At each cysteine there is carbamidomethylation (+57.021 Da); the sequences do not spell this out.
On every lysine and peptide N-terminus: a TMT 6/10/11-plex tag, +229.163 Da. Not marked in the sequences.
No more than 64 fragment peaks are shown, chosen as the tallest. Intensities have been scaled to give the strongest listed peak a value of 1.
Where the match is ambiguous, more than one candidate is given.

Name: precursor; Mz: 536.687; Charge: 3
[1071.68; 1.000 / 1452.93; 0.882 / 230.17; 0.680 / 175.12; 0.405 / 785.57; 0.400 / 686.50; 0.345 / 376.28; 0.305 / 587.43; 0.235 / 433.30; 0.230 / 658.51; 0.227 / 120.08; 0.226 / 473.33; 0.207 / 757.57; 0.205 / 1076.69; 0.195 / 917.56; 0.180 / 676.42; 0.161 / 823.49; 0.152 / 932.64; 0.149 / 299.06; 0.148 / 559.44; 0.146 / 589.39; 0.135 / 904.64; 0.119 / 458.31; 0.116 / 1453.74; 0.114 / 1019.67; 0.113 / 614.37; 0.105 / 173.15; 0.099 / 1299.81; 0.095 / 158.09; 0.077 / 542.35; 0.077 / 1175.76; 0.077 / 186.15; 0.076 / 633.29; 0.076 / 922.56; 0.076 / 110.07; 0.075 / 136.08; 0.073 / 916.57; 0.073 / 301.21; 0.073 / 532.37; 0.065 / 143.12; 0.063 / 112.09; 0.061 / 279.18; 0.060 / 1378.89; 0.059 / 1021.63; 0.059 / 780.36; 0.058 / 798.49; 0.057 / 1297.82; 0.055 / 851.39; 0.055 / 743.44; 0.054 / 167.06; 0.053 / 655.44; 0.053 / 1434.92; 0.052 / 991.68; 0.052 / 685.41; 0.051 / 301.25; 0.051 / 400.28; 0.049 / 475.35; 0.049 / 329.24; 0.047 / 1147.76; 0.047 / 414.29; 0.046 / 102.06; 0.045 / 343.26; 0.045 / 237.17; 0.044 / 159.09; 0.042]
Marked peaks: 376.28 y1, 433.30 y2, 532.37 y3, 589.39 y4, 676.42 y5, 823.49 y6, 922.56 y7, 1021.63 y8, 587.43 b1, 686.50 b2, 785.57 b3, 932.64 b4, 1019.67 b5, 1076.69 b6, 1175.76 b7, 458.31 b4-NH3²⁺, 559.44 a1, 658.51 a2, 757.57 a3, 904.64 a4, 991.68 a5, 1147.76 a7, 120.08 imm. F, 230.17 intact tag
Best hit: KVVFSGVGK
Posterior probability: 0.99
Formula: C67[13C]12H133N14[15N]3O17
Explained intensity: 48%
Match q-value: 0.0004
From protein: Diaminopimelate decarboxylase (lysA2, Q0K660)
Taxon: Cupriavidus necator
Measured neutral mass: 1607.039 Da
Residues whose order the peaks leave open: none

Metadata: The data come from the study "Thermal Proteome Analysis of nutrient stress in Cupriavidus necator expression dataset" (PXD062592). In terms of species, the sample is from Cupriavidus necator H16. Protein digestion was performed with trypsin. The experiment used Q Exactive as its mass spectrometer. The peak lists were processed by MaxQuant, which moves fragments of known charge to their 1+ m/z.